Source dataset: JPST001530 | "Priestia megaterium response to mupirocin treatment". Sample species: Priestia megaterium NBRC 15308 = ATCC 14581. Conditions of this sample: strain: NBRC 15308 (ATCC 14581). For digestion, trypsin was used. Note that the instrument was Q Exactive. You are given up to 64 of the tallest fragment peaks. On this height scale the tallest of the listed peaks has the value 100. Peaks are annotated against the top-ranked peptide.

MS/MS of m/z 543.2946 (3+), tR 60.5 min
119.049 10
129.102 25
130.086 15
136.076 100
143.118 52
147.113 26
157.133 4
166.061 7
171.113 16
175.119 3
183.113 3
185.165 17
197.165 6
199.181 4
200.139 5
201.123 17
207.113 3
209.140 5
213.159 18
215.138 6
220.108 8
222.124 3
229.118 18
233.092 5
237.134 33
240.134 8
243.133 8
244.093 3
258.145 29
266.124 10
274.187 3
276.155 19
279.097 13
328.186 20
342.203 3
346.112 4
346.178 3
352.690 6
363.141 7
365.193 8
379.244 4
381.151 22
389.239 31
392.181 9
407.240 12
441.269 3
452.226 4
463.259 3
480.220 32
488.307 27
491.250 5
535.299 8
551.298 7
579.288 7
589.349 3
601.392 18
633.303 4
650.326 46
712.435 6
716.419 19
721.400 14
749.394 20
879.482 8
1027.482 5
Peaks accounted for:
129.102  y1-H2O
130.086  y1-NH3
136.076  immonium Y
143.118  a2
147.113  y1
171.113  b2
185.165  internal IV-CO
201.123  internal DI-CO
209.140  internal VH-CO
213.159  internal IV
215.138  internal LE-CO
229.118  internal DI
237.134  internal VH
243.133  internal LE
244.093  internal QD
258.145  y2-H2O
266.124  internal HQ
276.155  y2
279.097  internal YD
328.186  internal DIV
342.203  internal VLE
365.193  internal VHQ
379.244  a4
381.151  internal HQD
389.239  y3
392.181  internal YDI
407.240  b4
441.269  internal DIVL
480.220  internal VHQD
488.307  y4
491.250  internal VYDI
535.299  b5
601.392  y5
633.303  b6-NH3
650.326  b6
716.419  y6
721.400  a7
749.394  b7
879.482  y7
1027.482  b9
Rank 1: AVVHQDVYDIVLEK [99%]
Chemical formula: C74H118N18O23 | Calculated mass: 1626.8617 Da | Intensity explained: 86% | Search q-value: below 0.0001 | Neutral mass: 1626.862 Da | Order not shown by the fragments: A1-V2, V3-H4